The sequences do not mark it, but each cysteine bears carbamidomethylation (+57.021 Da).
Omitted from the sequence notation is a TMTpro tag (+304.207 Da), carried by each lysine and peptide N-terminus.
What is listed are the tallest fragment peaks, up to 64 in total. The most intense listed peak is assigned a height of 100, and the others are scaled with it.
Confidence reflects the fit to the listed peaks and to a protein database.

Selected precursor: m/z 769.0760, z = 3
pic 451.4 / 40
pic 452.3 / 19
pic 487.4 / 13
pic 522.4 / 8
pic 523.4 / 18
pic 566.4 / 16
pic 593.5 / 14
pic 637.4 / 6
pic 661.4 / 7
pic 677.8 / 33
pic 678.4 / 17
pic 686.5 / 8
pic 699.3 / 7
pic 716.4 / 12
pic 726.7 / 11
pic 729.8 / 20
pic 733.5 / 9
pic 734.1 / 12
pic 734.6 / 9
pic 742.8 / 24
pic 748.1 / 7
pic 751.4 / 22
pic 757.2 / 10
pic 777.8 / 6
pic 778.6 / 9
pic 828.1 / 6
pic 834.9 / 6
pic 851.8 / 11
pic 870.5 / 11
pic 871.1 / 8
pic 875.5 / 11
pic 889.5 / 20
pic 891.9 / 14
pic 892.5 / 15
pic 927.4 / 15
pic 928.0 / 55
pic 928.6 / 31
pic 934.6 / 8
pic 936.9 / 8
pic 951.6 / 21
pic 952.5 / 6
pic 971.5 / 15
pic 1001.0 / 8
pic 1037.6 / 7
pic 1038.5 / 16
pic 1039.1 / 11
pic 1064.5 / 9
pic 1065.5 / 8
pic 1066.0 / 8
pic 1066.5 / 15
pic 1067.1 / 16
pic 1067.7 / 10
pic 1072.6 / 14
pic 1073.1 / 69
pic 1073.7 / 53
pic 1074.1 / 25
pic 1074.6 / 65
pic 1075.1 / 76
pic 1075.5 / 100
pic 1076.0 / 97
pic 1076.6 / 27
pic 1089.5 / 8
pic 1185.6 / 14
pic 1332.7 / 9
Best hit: FAPLNSWPDNASLDK, carrying a sodium ion in place of a proton (+21.982 Da) at an undetermined site (confidence 90%)
Measured neutral mass: 2304.206 Da
Assignments: 451.4 y1, 523.4 b2, 566.4 y2, 593.5 y8++, 661.4 y3-H2O, 677.8 b9++, 686.5 y9++, 729.8 y10++, 733.5 b4, 870.5 b13++, 891.9 y13++, 951.6 y6, 952.5 y6 M+1, 1185.6 y8

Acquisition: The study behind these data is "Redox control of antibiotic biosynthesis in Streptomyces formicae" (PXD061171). The biological material was derived from Streptomyces formicae. The sample: material: whole-cell biomass; medium: SFM agar; time: 5 days growth. The protein sample was treated with trypsin for digestion. Setup: Orbitrap Eclipse, CID. Fragment masses are of low resolution, good to about 0.5 m/z.